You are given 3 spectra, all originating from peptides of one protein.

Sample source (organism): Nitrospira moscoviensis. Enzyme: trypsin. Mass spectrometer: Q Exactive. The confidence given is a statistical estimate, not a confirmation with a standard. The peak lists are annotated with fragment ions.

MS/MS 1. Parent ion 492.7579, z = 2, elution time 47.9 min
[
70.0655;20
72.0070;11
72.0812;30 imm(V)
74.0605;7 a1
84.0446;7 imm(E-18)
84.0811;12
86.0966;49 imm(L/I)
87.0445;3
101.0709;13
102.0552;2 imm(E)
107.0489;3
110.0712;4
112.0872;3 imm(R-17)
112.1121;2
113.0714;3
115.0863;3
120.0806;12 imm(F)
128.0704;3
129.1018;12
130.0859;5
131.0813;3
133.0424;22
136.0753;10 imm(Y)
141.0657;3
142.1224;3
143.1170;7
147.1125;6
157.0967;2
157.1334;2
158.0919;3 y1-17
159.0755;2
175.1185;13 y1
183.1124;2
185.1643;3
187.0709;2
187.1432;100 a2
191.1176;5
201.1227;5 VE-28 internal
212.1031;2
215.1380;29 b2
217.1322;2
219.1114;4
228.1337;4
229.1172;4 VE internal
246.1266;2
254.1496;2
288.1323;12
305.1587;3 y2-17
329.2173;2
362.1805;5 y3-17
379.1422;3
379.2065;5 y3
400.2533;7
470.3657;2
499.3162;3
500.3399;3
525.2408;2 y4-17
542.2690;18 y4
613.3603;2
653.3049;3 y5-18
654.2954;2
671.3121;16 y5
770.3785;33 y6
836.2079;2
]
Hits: {"TLVEYGFR": "99%"}

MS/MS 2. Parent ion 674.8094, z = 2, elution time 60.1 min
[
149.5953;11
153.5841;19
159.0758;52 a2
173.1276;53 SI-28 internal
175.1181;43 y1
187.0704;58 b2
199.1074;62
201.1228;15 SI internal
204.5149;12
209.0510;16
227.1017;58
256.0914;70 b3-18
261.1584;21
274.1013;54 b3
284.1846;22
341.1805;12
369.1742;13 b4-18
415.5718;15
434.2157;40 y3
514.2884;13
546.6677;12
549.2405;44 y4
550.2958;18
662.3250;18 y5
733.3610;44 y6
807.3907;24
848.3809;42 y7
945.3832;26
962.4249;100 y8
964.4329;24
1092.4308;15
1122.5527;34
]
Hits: {"DASINDAIDQMR": "99%"}

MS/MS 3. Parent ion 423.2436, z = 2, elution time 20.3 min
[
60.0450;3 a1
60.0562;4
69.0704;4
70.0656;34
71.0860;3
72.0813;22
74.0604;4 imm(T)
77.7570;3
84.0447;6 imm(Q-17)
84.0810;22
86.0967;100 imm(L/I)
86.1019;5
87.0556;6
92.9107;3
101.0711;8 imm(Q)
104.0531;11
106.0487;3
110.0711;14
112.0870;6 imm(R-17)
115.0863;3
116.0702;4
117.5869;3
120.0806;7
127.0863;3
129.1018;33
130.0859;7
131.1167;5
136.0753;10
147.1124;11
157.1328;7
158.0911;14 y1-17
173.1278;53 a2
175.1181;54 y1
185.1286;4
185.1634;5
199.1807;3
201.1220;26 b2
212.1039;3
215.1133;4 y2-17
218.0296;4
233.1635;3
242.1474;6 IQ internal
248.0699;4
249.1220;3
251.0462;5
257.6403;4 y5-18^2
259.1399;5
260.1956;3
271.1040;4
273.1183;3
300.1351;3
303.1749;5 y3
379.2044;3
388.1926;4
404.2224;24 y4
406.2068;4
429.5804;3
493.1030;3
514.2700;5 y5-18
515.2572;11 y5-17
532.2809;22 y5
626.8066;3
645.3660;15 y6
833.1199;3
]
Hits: {"SLIQTAGR": "99%"}

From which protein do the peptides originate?
UvrABC system protein B (uvrB, A0A0K2GG86).

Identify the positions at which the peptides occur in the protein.
DASINDAIDQMR (111-122), TLVEYGFR (359-366), SLIQTAGR (533-540).

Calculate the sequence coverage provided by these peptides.
4% of the sequence (28 out of 665 residues).